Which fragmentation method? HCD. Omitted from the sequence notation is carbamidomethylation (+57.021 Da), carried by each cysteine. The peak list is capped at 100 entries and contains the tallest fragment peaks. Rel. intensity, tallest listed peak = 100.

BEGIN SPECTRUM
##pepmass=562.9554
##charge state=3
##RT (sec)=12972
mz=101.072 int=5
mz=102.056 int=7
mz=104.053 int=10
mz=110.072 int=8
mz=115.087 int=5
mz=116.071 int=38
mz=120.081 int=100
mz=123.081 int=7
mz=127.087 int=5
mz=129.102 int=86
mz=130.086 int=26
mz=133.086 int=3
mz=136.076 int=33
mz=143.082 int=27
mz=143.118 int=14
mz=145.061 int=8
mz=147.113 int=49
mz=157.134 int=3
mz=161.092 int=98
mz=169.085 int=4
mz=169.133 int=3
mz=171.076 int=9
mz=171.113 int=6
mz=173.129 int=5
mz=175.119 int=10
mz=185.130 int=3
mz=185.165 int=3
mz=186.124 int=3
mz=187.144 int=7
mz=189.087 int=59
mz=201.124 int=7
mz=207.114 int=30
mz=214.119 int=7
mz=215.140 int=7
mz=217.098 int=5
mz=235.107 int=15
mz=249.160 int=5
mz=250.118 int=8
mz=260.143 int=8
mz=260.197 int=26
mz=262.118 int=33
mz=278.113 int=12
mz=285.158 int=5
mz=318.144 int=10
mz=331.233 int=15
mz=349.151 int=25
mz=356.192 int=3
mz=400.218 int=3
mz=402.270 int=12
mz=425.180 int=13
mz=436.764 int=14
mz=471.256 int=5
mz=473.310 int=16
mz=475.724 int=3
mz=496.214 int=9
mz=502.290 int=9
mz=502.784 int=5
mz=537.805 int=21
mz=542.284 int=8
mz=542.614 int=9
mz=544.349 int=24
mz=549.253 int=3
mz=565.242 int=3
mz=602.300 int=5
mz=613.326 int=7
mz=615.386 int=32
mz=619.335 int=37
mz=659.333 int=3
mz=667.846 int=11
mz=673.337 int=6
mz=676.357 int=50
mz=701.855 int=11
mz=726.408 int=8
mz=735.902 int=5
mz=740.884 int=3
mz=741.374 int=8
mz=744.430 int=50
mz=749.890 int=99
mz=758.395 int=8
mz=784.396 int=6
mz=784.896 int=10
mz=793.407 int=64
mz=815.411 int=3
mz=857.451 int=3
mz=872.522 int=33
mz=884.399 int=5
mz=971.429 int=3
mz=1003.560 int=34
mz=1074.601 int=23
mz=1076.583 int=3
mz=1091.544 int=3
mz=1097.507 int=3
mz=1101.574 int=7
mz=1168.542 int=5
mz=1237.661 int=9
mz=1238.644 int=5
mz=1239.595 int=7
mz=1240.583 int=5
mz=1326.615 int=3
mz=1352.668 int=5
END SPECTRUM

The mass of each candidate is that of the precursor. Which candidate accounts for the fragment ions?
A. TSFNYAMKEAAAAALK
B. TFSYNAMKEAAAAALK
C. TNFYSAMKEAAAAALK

Answer: A, TSFNYAMKEAAAAALK.

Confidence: near certain, 99%
Ions assigned:
102.056 → E immonium
104.053 → M immonium
115.087 → internal AA-28
120.081 → F immonium
129.102 → y1-18
130.086 → y1-17
136.076 → Y immonium
143.082 → internal AA
147.113 → y1
157.134 → internal AL-28
161.092 → a2
171.076 → b2-18
185.130 → internal AL
189.087 → b2
207.114 → internal SF-28
214.119 → internal AAA
217.098 → internal SF-18
235.107 → internal SF
250.118 → internal NY-28
260.143 → internal MK
260.197 → y2
262.118 → internal FN
278.113 → internal NY
285.158 → internal AAAA
318.144 → b3-18
331.233 → y3
349.151 → internal SFN
400.218 → internal KEAA
402.270 → y4
425.180 → internal FNY
436.764 → y9^2
473.310 → y5
502.290 → y10^2
537.805 → y11^2
544.349 → y6
615.386 → y7
619.335 → y12^2
667.846 → y13-17^2
676.357 → y13^2
726.408 → y8-18
740.884 → y14-18^2
741.374 → y14-17^2
744.430 → y8
749.890 → y14^2
784.396 → y15-18^2
784.896 → y15-17^2
793.407 → y15^2
872.522 → y9
1003.560 → y10
1074.601 → y11
1237.661 → y12